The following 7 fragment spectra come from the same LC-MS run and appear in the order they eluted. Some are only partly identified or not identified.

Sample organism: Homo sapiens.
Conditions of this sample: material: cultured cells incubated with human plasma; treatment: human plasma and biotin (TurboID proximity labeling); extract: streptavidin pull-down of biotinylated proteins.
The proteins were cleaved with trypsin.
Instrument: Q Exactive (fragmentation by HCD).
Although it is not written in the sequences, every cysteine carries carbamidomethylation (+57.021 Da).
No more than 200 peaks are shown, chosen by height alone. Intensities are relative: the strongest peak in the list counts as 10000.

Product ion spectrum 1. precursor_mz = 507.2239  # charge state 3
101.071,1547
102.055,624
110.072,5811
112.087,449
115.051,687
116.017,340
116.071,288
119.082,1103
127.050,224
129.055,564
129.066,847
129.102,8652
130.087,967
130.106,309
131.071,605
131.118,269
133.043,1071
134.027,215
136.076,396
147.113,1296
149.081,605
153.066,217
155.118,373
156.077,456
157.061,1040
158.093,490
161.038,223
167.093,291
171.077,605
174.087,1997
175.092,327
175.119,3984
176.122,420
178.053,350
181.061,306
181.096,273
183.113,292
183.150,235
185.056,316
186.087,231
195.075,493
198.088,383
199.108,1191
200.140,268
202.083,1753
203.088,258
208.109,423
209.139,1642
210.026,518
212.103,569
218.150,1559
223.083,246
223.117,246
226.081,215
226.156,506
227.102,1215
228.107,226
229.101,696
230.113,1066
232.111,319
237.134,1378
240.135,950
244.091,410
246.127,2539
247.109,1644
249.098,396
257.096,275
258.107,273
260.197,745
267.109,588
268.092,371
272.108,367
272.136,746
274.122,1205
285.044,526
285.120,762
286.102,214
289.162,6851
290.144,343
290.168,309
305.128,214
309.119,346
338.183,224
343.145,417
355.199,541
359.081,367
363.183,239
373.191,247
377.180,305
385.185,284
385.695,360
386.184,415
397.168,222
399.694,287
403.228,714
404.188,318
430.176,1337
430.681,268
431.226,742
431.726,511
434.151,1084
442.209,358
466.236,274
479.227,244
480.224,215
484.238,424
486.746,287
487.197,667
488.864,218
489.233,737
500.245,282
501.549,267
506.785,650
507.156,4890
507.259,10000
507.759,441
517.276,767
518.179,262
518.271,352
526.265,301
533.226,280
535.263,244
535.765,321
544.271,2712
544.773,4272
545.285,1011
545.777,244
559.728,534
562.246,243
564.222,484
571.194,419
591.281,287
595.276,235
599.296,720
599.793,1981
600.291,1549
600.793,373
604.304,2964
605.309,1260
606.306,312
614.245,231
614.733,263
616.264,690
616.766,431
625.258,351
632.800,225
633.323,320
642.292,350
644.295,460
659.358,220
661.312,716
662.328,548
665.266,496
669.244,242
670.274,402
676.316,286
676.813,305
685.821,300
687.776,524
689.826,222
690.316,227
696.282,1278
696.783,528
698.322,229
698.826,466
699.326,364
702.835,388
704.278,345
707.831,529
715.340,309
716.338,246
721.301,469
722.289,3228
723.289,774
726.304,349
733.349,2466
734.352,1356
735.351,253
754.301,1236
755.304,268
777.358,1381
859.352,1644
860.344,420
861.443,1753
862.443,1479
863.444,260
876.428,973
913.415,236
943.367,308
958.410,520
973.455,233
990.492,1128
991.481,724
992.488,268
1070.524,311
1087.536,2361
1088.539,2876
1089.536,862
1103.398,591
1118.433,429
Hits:
#1 KCLCVHGTCN(+0.98)NR, 0.98
Chemical formula: C58H98N22O20S3 | Calculated mass: 1518.6490 Da | Precursor error: +0.6 ppm
Peak annotations:
immonium H	110.072
immonium R-NH3	112.087
immonium C(cam)	133.043
y1-NH3	158.093
y1	175.119
y1 isotope	176.122
b2-NH3	272.108
y2-NH3	272.136
y2	289.162
y2 isotope	290.168
LCV internal	373.191
b3-NH3	385.185
CVH internal	397.168
b6++	399.694
y3	404.188
y7++	430.176
y7++ isotope	430.681
CLC internal	434.151
parent-NH3+++	501.549
y9++	559.728
b4	562.246
y4	564.222
b10++	616.264
b10++ isotope	616.766
a5	633.323
b5-NH3	644.295
b5	661.312
y5	665.266
y11-NH3++	687.776
y11++	696.282
y11++ isotope	696.783
y6-H2O	704.278
y6	722.289
y6 isotope	723.289
y7	859.352
y8	958.410
y9	1118.433

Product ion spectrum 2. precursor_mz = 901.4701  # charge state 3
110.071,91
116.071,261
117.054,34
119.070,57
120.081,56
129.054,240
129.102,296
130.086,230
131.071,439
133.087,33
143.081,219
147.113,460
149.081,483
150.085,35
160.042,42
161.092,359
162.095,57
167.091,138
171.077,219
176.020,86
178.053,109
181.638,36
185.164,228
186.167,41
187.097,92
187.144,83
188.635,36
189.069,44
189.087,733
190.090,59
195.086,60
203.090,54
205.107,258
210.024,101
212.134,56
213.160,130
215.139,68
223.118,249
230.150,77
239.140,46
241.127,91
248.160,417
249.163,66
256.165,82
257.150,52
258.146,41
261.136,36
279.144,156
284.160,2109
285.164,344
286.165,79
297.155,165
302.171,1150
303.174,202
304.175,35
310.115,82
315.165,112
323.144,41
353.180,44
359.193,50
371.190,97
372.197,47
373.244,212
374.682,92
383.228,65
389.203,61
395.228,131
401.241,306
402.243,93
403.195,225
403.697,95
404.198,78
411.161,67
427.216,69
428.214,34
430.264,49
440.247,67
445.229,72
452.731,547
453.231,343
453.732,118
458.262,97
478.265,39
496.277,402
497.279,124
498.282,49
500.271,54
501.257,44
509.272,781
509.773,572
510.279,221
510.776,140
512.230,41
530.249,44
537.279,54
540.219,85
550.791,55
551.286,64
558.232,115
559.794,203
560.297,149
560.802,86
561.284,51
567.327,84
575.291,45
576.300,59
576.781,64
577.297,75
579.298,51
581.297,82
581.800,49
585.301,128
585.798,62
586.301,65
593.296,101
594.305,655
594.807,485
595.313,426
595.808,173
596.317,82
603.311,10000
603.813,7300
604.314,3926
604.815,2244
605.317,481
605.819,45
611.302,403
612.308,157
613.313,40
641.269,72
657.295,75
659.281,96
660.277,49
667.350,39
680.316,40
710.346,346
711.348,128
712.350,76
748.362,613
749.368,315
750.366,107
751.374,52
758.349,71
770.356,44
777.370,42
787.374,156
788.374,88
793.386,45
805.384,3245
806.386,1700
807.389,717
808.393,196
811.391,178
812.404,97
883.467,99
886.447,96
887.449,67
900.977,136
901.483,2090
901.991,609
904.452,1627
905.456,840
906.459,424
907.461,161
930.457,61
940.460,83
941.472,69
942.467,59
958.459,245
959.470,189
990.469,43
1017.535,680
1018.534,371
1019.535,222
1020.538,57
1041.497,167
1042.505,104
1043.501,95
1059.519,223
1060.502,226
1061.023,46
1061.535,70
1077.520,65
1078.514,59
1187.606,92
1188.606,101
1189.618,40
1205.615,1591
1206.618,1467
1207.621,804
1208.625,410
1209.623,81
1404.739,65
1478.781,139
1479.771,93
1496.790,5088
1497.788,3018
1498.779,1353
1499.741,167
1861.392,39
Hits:
#1 LSNENHGIAQRIYGNQDTSSQLKK selected as M+1, 0.40
#2 LSNEN(+0.98)HGIAQRIYGNQDTSSQLKK, 0.10
A deamidated peptide is hard to tell from a heavier isotope of the unmodified one.
Peak annotations for the first candidate:
immonium H	110.071
y1-H2O	129.102
y1-NH3	130.086
y1	147.113
TS-CO internal	161.092
TS-CO internal isotope	162.095
HG-CO internal	167.091
TS-H2O internal	171.077
TS internal	189.087
TS internal isotope	190.090
HG internal	195.086
b3-H2O	297.155
b3	315.165
y8-NH3++	445.229
y9-NH3++	509.272
y9-NH3++ isotope	509.773
y9-NH3++ 2nd isotope	510.279
y9-NH3++ 3rd isotope	510.776
y11-H2O++	594.305
y11-H2O++ isotope	594.807
y11-H2O++ 2nd isotope	595.313
y11++	603.311
y11++ isotope	603.813
y11++ 2nd isotope	604.314
y11++ 3rd isotope	604.815
b12++	667.350
y15++	883.467
y9-NH3	1017.535
y9-NH3 isotope	1018.534
y9-NH3 2nd isotope	1019.535
y9-NH3 3rd isotope	1020.538
b19-NH3++	1041.497
y11-H2O	1187.606
y11-NH3	1188.606
y11-NH3 isotope	1189.618
y11	1205.615
y11 isotope	1206.618
y11 2nd isotope	1207.621
y11 3rd isotope	1208.625

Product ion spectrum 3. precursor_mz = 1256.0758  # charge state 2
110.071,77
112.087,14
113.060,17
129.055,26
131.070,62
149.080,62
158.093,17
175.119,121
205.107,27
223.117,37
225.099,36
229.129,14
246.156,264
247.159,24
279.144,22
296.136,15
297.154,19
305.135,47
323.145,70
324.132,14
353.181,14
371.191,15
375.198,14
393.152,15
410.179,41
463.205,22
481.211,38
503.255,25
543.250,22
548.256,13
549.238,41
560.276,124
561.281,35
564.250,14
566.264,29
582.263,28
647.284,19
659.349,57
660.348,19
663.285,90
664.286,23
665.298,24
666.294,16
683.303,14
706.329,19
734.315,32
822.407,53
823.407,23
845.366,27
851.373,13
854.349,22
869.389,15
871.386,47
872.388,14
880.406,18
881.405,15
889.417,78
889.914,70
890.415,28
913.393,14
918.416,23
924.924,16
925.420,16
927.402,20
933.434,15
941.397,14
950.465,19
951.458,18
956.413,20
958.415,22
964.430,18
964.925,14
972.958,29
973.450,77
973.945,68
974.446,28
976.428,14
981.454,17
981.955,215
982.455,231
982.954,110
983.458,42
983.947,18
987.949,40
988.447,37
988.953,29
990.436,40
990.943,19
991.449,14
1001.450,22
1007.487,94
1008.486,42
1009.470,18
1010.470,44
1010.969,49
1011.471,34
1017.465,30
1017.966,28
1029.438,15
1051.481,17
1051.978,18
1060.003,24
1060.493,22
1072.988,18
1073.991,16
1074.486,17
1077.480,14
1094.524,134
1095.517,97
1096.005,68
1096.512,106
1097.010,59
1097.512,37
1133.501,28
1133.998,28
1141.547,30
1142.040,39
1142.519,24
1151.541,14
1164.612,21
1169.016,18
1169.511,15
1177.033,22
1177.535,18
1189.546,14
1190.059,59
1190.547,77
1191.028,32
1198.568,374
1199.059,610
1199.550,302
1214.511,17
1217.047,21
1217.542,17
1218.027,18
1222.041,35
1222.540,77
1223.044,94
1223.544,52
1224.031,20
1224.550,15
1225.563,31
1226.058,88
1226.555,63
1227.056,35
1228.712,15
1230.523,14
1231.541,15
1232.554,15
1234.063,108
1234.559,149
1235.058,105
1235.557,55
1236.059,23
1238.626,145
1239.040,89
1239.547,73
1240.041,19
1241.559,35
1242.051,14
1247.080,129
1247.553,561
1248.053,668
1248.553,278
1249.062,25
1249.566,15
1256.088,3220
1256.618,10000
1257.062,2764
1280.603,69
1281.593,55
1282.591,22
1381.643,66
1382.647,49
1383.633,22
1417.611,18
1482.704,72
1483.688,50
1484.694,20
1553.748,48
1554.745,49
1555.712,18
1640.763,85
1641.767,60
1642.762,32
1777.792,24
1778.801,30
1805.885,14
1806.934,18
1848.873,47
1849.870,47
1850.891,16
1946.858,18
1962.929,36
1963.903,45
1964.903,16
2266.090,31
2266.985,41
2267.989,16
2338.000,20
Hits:
#1 N(+0.98)NYRNAHSATTWSGQYVGGAEAR, 0.70
#2 NN(+0.98)YRNAHSATTWSGQYVGGAEAR, 0.25
These differ only in where the modification sits.
Peak annotations for the first candidate:
immonium H	110.071
immonium R-NH3	112.087
y1-NH3	158.093
y1	175.119
HS internal	225.099
y2-NH3	229.129
y2	246.156
y2 isotope	247.159
AHS internal	296.136
NAH internal	323.145
y3	375.198
NAHS internal	410.179
y5	503.255
y6-NH3	543.250
NYRN internal	548.256
b4	549.238
y6	560.276
y6 isotope	561.281
y7	659.349
y7 isotope	660.348
b5	663.285
b5 isotope	664.286
a6	706.329
b6	734.315
y8	822.407
y8 isotope	823.407
b15++	845.366
b7-NH3	854.349
b7	871.386
b7 isotope	872.388
y17-H2O++	880.406
y17++	889.417
y17++ isotope	889.914
y17++ 2nd isotope	890.415
y18++	924.924
y18++ isotope	925.420
y9-NH3	933.434
b8-NH3	941.397
y9	950.465
b8	958.415
y19-H2O++	972.958
y19-NH3++	973.450
y19-NH3++ isotope	973.945
y19-NH3++ 2nd isotope	974.446
b17++	976.428
y19++	981.955
y19++ isotope	982.455
y19++ 2nd isotope	982.954
y19++ 3rd isotope	983.458
a9	1001.450
y10	1007.487
y10 isotope	1008.486
b9	1029.438
y20-NH3++	1051.481
y20-NH3++ isotope	1051.978
y20++	1060.003
y11-NH3	1077.480
y11	1094.524
b21++	1133.501
b21++ isotope	1133.998
y21++	1141.547
y21++ isotope	1142.040
b22++	1169.016
b22++ isotope	1169.511
y22-H2O++	1189.546
y22-NH3++	1190.059
y22++	1198.568
b11-NH3	1214.511
b11	1231.541
b11 isotope	1232.554
parent-H2O++	1247.080
parent-NH3++	1247.553
parent-NH3++ isotope	1248.053
parent-NH3++ 2nd isotope	1248.553
parent-NH3++ 3rd isotope	1249.062
y12	1280.603
y13	1381.643
y13 isotope	1382.647
b12	1417.611
y14	1482.704
y15	1553.748
y15 isotope	1554.745
y16	1640.763
y16 isotope	1641.767
y16 2nd isotope	1642.762
y17	1777.792
y17 isotope	1778.801
y18	1848.873
y18 isotope	1849.870
y19	1962.929

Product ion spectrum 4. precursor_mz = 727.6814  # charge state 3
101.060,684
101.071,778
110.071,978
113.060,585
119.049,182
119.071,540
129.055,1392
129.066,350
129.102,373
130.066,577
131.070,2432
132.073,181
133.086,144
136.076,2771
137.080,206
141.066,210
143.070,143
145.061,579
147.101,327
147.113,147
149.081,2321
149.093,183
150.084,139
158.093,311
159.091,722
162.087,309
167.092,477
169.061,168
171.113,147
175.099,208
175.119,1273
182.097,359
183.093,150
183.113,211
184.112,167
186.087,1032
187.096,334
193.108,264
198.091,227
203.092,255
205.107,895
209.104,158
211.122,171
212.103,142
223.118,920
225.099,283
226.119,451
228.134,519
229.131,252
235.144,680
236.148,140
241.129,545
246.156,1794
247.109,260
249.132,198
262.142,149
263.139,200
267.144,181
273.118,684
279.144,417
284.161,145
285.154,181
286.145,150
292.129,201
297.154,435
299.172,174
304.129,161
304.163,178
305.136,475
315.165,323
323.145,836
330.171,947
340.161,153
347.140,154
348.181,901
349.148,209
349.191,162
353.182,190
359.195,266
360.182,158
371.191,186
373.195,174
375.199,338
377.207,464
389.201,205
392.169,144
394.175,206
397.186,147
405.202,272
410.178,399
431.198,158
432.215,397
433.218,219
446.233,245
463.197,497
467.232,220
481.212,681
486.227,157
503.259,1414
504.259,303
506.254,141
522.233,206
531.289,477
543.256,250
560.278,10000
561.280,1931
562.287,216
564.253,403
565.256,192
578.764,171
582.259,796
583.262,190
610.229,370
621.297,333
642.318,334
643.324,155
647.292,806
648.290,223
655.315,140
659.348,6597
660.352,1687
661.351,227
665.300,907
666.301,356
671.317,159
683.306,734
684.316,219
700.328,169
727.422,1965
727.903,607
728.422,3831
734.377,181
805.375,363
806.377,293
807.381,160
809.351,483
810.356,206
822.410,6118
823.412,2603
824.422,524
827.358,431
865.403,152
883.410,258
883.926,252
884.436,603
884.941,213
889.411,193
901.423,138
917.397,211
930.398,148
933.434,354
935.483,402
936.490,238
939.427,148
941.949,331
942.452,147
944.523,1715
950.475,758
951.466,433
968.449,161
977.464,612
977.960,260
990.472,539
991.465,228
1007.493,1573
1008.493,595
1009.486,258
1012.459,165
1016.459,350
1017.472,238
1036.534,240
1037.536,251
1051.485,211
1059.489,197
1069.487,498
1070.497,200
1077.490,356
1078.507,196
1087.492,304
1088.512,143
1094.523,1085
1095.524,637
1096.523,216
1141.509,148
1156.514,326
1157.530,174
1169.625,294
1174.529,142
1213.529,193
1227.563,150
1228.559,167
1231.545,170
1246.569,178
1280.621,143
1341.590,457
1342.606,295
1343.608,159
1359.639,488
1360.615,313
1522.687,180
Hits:
#1 GAVADTRDTEQ(+0.98)TLYQVQER, 0.95
Chemical formula: C90H145N27O36 | Calculated mass: 2180.0346 Da | Precursor error: -5.6 ppm
Peak annotations:
a2	101.071
b2	129.066
immonium Y	136.076
immonium Y isotope	137.080
y1-NH3	158.093
y1	175.119
b3	228.134
b4	299.172
y2	304.163
y3	432.215
y3 isotope	433.218
y4	531.289
b11-H2O++	564.253
y5-NH3	642.318
y5-NH3 isotope	643.324
y5	659.348
y5 isotope	660.352
y5 2nd isotope	661.351
b13-H2O++	671.317
y6-NH3	805.375
y6-NH3 isotope	806.377
y6-NH3 2nd isotope	807.381
y6	822.410
y6 isotope	823.412
y6 2nd isotope	824.422
y14++	884.436
y14++ isotope	884.941
y15-NH3++	933.434
y7	935.483
y7 isotope	936.490
y15++	941.949
y15++ isotope	942.452
y16-H2O++	968.449
y16++	977.464
y16++ isotope	977.960
b10	1016.459
y8	1036.534
y8 isotope	1037.536
b12-H2O	1228.559
b12	1246.569
b13	1359.639
b14	1522.687

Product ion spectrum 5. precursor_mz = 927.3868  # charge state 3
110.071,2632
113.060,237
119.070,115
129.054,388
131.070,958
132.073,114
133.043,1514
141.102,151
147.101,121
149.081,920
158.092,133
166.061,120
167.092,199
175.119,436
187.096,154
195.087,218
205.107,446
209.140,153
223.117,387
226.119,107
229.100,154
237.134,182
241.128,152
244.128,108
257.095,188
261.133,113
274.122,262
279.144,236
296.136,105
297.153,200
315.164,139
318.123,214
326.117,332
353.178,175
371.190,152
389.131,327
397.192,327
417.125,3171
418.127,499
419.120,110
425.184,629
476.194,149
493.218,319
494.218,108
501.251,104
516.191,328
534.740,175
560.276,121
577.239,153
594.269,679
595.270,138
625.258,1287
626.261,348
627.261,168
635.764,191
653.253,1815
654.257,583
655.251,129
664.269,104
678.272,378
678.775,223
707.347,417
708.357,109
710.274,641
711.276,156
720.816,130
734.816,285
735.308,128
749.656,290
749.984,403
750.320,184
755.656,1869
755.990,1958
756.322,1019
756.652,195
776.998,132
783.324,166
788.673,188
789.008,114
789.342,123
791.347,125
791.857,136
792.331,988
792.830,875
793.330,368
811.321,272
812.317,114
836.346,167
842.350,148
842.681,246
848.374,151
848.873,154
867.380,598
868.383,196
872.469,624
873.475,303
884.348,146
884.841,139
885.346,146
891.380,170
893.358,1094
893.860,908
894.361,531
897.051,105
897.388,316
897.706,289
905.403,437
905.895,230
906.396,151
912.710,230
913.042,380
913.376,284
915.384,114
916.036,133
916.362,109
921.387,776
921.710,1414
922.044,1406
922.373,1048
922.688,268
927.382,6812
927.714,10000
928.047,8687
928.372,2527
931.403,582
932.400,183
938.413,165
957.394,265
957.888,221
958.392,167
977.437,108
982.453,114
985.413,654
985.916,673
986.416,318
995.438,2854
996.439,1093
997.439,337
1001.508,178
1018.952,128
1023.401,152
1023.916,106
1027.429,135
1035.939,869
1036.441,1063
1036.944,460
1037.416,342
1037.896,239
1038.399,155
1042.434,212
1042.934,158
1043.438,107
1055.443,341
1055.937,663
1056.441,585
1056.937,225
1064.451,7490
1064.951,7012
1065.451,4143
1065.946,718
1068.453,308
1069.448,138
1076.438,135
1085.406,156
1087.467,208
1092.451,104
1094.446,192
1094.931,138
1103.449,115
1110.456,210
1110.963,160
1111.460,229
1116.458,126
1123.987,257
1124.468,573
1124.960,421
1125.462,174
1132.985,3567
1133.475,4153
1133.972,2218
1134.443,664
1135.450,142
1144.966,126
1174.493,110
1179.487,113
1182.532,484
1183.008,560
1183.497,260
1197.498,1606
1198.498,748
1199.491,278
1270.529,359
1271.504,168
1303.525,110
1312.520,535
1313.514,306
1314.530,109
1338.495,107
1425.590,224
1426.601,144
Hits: unidentified

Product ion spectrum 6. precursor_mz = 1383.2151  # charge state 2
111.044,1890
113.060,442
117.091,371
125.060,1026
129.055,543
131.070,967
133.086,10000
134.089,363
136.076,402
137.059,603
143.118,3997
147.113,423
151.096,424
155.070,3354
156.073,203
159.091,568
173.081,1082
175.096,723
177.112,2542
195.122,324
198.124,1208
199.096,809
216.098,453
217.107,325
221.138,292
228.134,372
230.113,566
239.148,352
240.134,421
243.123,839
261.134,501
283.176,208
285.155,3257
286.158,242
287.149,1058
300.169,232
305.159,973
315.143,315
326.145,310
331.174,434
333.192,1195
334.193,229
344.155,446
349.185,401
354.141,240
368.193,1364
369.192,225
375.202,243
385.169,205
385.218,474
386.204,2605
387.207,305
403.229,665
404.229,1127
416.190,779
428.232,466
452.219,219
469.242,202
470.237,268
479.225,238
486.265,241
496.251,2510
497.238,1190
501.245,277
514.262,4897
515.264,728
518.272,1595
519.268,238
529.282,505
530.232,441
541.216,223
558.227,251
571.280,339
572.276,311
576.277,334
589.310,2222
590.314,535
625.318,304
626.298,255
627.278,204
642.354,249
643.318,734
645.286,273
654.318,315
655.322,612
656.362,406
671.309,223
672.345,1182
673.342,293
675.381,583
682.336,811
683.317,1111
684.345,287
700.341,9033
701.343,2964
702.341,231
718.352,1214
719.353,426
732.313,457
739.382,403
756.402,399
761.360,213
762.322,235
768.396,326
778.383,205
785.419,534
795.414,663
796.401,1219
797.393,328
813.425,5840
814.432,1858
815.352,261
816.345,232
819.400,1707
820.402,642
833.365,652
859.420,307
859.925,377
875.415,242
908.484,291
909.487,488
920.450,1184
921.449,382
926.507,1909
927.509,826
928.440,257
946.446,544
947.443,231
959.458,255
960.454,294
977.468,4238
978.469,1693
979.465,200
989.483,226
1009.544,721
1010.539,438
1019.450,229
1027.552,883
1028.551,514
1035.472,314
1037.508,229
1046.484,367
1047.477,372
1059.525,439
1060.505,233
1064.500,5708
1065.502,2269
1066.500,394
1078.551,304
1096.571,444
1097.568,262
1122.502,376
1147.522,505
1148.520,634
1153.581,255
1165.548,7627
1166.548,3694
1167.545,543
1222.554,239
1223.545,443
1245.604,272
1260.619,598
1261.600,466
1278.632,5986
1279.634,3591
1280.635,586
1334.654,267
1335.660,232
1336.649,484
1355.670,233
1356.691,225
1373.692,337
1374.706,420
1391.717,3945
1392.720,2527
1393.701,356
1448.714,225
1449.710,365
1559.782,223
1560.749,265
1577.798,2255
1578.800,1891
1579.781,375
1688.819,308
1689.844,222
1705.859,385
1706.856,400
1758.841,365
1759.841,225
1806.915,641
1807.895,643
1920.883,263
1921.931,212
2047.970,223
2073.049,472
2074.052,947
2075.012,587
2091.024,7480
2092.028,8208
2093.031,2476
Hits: no reliable match

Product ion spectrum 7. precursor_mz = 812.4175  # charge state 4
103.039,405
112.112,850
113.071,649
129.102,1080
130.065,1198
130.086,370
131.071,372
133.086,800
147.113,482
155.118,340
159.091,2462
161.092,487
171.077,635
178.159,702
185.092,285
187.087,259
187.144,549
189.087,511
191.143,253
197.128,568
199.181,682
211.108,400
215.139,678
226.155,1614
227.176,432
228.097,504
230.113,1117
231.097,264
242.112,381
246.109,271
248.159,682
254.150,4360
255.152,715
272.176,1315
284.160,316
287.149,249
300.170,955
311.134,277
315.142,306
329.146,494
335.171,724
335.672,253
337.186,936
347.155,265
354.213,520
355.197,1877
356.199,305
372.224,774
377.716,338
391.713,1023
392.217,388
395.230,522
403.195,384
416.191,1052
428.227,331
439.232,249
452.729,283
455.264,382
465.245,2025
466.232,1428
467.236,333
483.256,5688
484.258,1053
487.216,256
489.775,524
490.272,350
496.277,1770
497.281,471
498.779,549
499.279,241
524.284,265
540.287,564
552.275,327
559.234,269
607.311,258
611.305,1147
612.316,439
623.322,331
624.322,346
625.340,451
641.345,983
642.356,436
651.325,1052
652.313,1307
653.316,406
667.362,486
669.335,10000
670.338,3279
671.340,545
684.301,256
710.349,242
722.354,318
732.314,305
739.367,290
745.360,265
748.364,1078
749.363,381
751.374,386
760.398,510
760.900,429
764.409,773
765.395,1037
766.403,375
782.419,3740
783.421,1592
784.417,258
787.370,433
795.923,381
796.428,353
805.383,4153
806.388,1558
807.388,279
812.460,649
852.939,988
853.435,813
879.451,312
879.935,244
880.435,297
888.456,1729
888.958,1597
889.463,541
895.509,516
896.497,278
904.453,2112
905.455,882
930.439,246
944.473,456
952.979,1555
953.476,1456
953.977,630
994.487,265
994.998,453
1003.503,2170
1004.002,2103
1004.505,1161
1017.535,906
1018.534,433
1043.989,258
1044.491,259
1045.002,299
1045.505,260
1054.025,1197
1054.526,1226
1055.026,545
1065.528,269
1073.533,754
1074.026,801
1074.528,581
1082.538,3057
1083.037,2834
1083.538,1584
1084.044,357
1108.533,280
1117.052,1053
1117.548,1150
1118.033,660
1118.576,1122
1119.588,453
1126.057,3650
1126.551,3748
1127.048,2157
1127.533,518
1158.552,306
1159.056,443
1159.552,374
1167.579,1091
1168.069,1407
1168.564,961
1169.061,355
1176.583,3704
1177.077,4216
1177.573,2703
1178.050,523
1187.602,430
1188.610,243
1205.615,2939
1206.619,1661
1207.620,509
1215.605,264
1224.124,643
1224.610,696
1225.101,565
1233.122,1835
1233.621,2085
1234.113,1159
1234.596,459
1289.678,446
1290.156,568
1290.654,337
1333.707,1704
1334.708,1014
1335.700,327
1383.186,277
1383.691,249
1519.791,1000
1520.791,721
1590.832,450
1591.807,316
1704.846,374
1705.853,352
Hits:
#1 (+26.02)-INTQWLLTSGTTEANAWKSTLVGHDTFTK, 0.80
Peak annotations:
a1	112.112
y1-H2O	129.102
y1-NH3	130.086
y1	147.113
immonium W	159.091
TS-CO internal	161.092
TS-H2O internal	171.077
LT-CO internal	187.144
TS internal	189.087
LT-H2O internal	197.128
LL-CO internal	199.181
LT internal	215.139
a2	226.155
LL internal	227.176
TSG-H2O internal	228.097
TQ internal	230.113
TE internal	231.097
TSG internal	246.109
y2	248.159
b2	254.150
b2 isotope	255.152
WL-CO internal	272.176
WL internal	300.170
b3-H2O	337.186
TSGT internal	347.155
b3	355.197
b3 isotope	356.199
y3	395.230
y7++	403.195
TQW internal	416.191
QWL internal	428.227
y8++	452.729
a4	455.264
b4-H2O	465.245
b4-NH3	466.232
b4-NH3 isotope	467.236
b4	483.256
b4 isotope	484.258
y4	496.277
y4 isotope	497.281
y5	611.305
a5	641.345
b5-H2O	651.325
b5-NH3	652.313
b5-NH3 isotope	653.316
y12++	667.362
b5	669.335
b5 isotope	670.338
b5 2nd isotope	671.340
y6	748.364
y6 isotope	749.363
y13++	760.398
y13++ isotope	760.900
b6-H2O	764.409
b6-NH3	765.395
b6-NH3 isotope	766.403
b6	782.419
b6 isotope	783.421
y7-H2O	787.370
y14++	795.923
y14++ isotope	796.428
y7	805.383
y7 isotope	806.388
y7 2nd isotope	807.388
y15++	852.939
y15++ isotope	853.435
b24+++	879.451
y16-NH3++	879.935
y16-NH3++ isotope	880.435
y16++	888.456
y16++ isotope	888.958
y16++ 2nd isotope	889.463
b7	895.509
y8	904.453
y8 isotope	905.455
y17-NH3++	944.473
y17++	952.979
y17++ isotope	953.476
y17++ 2nd isotope	953.977
y18-H2O++	994.487
y18-NH3++	994.998
y18++	1003.503
y18++ isotope	1004.002
y18++ 2nd isotope	1004.505
y9	1017.535
y9 isotope	1018.534
y19++	1054.025
y19++ isotope	1054.526
y19++ 2nd isotope	1055.026
y20-H2O++	1073.533
y20-H2O++ isotope	1074.026
y20-H2O++ 2nd isotope	1074.528
y20++	1082.538
y20++ isotope	1083.037
y20++ 2nd isotope	1083.538
y20++ 3rd isotope	1084.044
y21-H2O++	1117.052
y21-H2O++ isotope	1117.548
y10	1118.576
y10 isotope	1119.588
y21++	1126.057
y21++ isotope	1126.551
y21++ 2nd isotope	1127.048
y22-H2O++	1167.579
y22++	1176.583
y22++ isotope	1177.077
y22++ 2nd isotope	1177.573
y11-H2O	1187.602
y11-H2O isotope	1188.610
y11	1205.615
y11 isotope	1206.619
y11 2nd isotope	1207.620
y23-H2O++	1224.124
y23++	1233.122
y23++ isotope	1233.621
y23++ 2nd isotope	1234.113
y12	1333.707
y12 isotope	1334.708
y13	1519.791
y13 isotope	1520.791
y14	1590.832